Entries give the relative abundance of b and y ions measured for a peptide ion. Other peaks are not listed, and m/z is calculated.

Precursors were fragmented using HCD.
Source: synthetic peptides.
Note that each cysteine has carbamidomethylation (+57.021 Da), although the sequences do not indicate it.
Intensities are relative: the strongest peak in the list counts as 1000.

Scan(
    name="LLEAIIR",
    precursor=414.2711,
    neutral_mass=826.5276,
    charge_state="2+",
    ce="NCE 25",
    msms={175.12: (40, "y1"), 227.18: (230, "b2"), 288.20: (40, "y2"), 356.22: (30, "b3"), 357.73: (30, "y6++"), 401.29: (50, "y3"), 427.26: (20, "b4"), 472.32: (220, "y4"), 601.37: (1000, "y5"), 714.45: (180, "y6")}
)

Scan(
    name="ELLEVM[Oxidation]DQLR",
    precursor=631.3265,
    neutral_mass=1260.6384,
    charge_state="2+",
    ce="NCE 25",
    msms={175.12: (160, "y1"), 243.13: (960, "b2"), 288.20: (100, "y2"), 339.67: (30, "y5++"), 356.22: (180, "b3"), 389.20: (130, "y6++"), 416.26: (100, "y3"), 453.72: (80, "y7++"), 485.26: (150, "b4"), 510.26: (690, "y8++"), 531.29: (280, "y4"), 566.81: (60, "y9++"), 584.33: (50, "b5"), 678.32: (750, "y5"), 731.36: (10, "b6"), 777.39: (1000, "y6"), 906.43: (850, "y7"), 1019.52: (530, "y8"), 1087.53: (20, "b9"), 1132.60: (80, "y9")}
)

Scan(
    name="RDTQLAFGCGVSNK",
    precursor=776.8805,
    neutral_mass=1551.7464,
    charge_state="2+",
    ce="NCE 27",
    msms={147.11: (286, "y1"), 261.16: (428, "y2"), 348.19: (857, "y3"), 501.24: (286, "b4"), 614.33: (571, "b5"), 685.36: (714, "b6"), 721.33: (571, "y7"), 832.43: (857, "b7"), 868.40: (428, "y8"), 889.45: (428, "b8"), 939.44: (286, "y9"), 1049.48: (286, "b9"), 1106.50: (286, "b10"), 1205.57: (1000, "b11"), 1292.61: (428, "b12")}
)

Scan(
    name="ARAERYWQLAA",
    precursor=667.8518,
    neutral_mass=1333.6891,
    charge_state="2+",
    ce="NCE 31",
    msms={161.09: (110, "y2"), 228.15: (110, "b2"), 428.23: (110, "b4"), 467.24: (170, "b7++"), 531.27: (210, "b8++"), 584.33: (50, "b5"), 587.81: (250, "b9++"), 588.31: (150, "y5"), 623.33: (370, "b10++"), 632.33: (1000, "y10++"), 747.39: (40, "b6"), 907.48: (90, "y7"), 1107.56: (230, "y9")}
)

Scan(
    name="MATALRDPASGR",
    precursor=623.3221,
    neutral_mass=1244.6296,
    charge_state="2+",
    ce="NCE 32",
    msms={175.12: (80, "y1"), 203.08: (50, "b2"), 232.14: (10, "y2"), 304.13: (30, "b3"), 319.17: (10, "y3"), 375.17: (20, "b4"), 487.26: (1000, "y5"), 602.29: (50, "y6"), 644.35: (40, "b6"), 759.38: (850, "b7"), 927.47: (20, "b9"), 1014.50: (20, "b10"), 1071.53: (40, "b11")}
)

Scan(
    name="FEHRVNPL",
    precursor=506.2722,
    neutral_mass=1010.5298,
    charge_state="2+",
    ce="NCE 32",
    msms={132.10: (50, "y1"), 229.15: (1000, "y2"), 277.12: (120, "b2"), 285.64: (40, "b4++"), 335.18: (30, "b5++"), 343.20: (30, "y3"), 368.22: (420, "y6++"), 392.20: (430, "b6++"), 414.18: (70, "b3"), 432.74: (60, "y7++"), 440.72: (180, "b7++"), 570.28: (160, "b4"), 598.37: (180, "y5"), 669.35: (80, "b5"), 735.43: (710, "y6"), 783.39: (830, "b6"), 864.47: (160, "y7")}
)

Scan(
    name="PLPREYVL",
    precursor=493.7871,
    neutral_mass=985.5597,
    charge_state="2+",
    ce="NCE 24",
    msms={132.10: (110, "y1"), 211.14: (290, "b2"), 231.17: (30, "y2"), 378.71: (90, "b6++"), 388.72: (30, "y6++"), 428.24: (210, "b7++"), 445.26: (20, "y7++"), 756.40: (120, "b6"), 776.43: (1000, "y6"), 855.47: (170, "b7"), 889.51: (50, "y7")}
)

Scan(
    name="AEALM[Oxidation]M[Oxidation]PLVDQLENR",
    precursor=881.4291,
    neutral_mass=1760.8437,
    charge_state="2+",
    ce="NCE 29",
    msms={175.12: (40, "y1"), 201.09: (120, "b2"), 272.12: (250, "b3"), 289.16: (120, "y2"), 385.21: (80, "b4"), 418.20: (90, "y3"), 531.29: (70, "y4"), 532.24: (80, "b5"), 542.29: (50, "y9++"), 615.81: (40, "y10++"), 659.35: (190, "y5"), 679.28: (70, "b6"), 689.33: (80, "y11++"), 745.87: (20, "y12++"), 774.37: (310, "y6"), 781.39: (30, "y13++"), 873.44: (140, "y7"), 889.42: (10, "b8"), 986.53: (60, "y8"), 988.48: (20, "b9"), 1083.58: (1000, "y9"), 1230.61: (220, "y10"), 1377.65: (70, "y11")}
)

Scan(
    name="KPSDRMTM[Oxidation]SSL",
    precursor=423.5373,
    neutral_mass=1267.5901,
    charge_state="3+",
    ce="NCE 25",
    msms={132.10: (400, "y1"), 219.13: (110, "y2"), 226.15: (20, "b2"), 358.18: (30, "b6++"), 408.71: (180, "b7++"), 482.22: (550, "b8++"), 525.74: (480, "b9++"), 554.25: (30, "y5"), 569.26: (1000, "b10++")}
)

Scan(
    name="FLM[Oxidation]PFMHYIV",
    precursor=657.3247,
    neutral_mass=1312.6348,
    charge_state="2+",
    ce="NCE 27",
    msms={118.09: (40, "y1"), 231.17: (80, "y2"), 261.16: (340, "b2"), 408.20: (420, "b3"), 460.71: (100, "b7++"), 527.25: (230, "y8++"), 531.29: (80, "y4"), 542.24: (230, "b8++"), 598.79: (70, "b9++"), 906.45: (1000, "y7"), 920.42: (100, "b7"), 1053.49: (350, "y8"), 1083.48: (100, "b8"), 1196.56: (40, "b9")}
)

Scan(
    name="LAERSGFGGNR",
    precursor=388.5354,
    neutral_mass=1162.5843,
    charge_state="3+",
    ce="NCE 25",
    msms={175.12: (10, "y1"), 185.13: (40, "b2"), 346.18: (20, "y3"), 403.20: (80, "y4"), 425.72: (50, "y8++"), 490.24: (480, "y9++"), 525.76: (1000, "y10++"), 614.33: (20, "b6")}
)

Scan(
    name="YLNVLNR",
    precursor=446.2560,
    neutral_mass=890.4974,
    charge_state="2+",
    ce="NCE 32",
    msms={175.12: (190, "y1"), 277.15: (110, "b2"), 289.16: (70, "y2"), 391.20: (70, "b3"), 402.25: (220, "y3"), 501.31: (190, "y4"), 615.36: (1000, "y5"), 728.44: (270, "y6")}
)

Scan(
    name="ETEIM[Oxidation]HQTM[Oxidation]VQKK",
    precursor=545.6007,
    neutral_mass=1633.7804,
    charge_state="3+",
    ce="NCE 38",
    msms={147.11: (761, "y1"), 231.10: (413, "b2"), 275.21: (891, "y2"), 403.27: (283, "y3"), 502.33: (522, "y4"), 508.27: (1000, "y8++"), 581.79: (804, "y9++"), 638.33: (217, "y10++"), 649.37: (261, "y5"), 750.42: (500, "y6"), 878.48: (500, "y7"), 1015.54: (283, "y8")}
)

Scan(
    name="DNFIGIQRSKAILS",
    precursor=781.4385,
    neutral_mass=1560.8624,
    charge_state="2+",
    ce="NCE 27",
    msms={106.05: (30, "y1"), 219.13: (190, "y2"), 230.08: (680, "b2"), 377.15: (1000, "b3"), 403.26: (20, "y4"), 490.23: (210, "b4"), 531.35: (20, "y5"), 536.83: (70, "y10++"), 547.25: (140, "b5"), 580.31: (100, "b10++"), 593.37: (110, "y11++"), 615.83: (660, "b11++"), 618.38: (20, "y6"), 660.34: (60, "b6"), 666.90: (120, "y12++"), 672.38: (940, "b12++"), 723.92: (280, "y13++"), 728.92: (480, "b13++"), 774.48: (90, "y7"), 902.54: (120, "y8"), 944.49: (60, "b8"), 1015.63: (40, "y9"), 1031.53: (60, "b9"), 1072.65: (510, "y10"), 1159.62: (120, "b10"), 1185.73: (90, "y11"), 1230.66: (70, "b11"), 1343.74: (30, "b12")}
)